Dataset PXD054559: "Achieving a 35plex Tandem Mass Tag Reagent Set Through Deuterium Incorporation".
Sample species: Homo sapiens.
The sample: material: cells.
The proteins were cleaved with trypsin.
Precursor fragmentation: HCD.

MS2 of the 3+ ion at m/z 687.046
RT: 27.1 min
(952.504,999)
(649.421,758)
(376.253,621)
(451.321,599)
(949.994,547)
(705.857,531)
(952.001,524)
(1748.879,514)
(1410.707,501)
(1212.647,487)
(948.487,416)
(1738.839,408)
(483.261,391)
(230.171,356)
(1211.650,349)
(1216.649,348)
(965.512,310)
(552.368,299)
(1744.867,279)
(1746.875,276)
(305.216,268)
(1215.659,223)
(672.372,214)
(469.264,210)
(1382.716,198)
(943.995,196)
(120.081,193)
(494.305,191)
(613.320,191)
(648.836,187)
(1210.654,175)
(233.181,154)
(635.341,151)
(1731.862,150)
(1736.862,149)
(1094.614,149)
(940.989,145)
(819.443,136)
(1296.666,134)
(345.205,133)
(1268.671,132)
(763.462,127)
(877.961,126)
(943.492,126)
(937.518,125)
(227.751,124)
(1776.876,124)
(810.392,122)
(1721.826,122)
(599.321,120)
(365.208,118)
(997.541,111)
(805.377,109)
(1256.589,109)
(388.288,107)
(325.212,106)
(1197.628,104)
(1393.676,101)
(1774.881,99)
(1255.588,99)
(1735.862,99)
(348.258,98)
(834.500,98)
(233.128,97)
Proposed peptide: (+304.21)-GGNRFEPYANPTK(+304.21)
Confidence: high
Modified residues: a TMTpro tag on the N-terminus and a TMTpro tag on K13; Monoisotopic mass: 2058.1144 Da; Matched intensity: 40%; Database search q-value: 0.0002; Source protein: Heterogeneous nuclear ribonucleoprotein M (HNRNPM, P52272); Location: 57-69; Order not fixed by the main ion series: G1-R4, F5-E6, P7-Y8
Fragment annotation:
(952.504,999) "n/a"
(649.421,758) "y3"
(376.253,621) "n/a"
(451.321,599) "y1"
(949.994,547) "n/a"
(705.857,531) "b10++"
(952.001,524) "n/a"
(1748.879,514) "n/a"
(1410.707,501) "b10"
(1212.647,487) "n/a"
(948.487,416) "b6-NH3"
(1738.839,408) "n/a"
(483.261,391) "b6++"
(230.171,356) "n/a"
(1211.650,349) "n/a"
(1216.649,348) "n/a"
(965.512,310) "b6"
(552.368,299) "y2"
(1744.867,279) "n/a"
(1746.875,276) "n/a"
(305.216,268) "tag ion"
(1215.659,223) "n/a"
(672.372,214) "b4-NH3"
(469.264,210) "n/a"
(1382.716,198) "a10"
(943.995,196) "n/a"
(120.081,193) "immonium F"
(494.305,191) "n/a"
(613.320,191) "b8++"
(648.836,187) "b9++"
(1210.654,175) "n/a"
(233.181,154) "n/a"
(635.341,151) "n/a"
(1731.862,150) "n/a"
(1736.862,149) "n/a"
(1094.614,149) "y7"
(940.989,145) "n/a"
(819.443,136) "b5-NH3"
(1296.666,134) "b9"
(345.205,133) "b4++"
(1268.671,132) "a9"
(763.462,127) "y4"
(877.961,126) "n/a"
(943.492,126) "n/a"
(937.518,125) "a6"
(227.751,124) "n/a"
(1776.876,124) "n/a"
(810.392,122) "n/a"
(1721.826,122) "n/a"
(599.321,120) "n/a"
(365.208,118) "n/a"
(997.541,111) "n/a"
(805.377,109) "n/a"
(1256.589,109) "n/a"
(388.288,107) "n/a"
(325.212,106) "y3++"
(1197.628,104) "n/a"
(1393.676,101) "b10-NH3"
(1774.881,99) "n/a"
(1255.588,99) "n/a"
(1735.862,99) "n/a"
(348.258,98) "n/a"
(834.500,98) "y5"
(233.128,97) "n/a"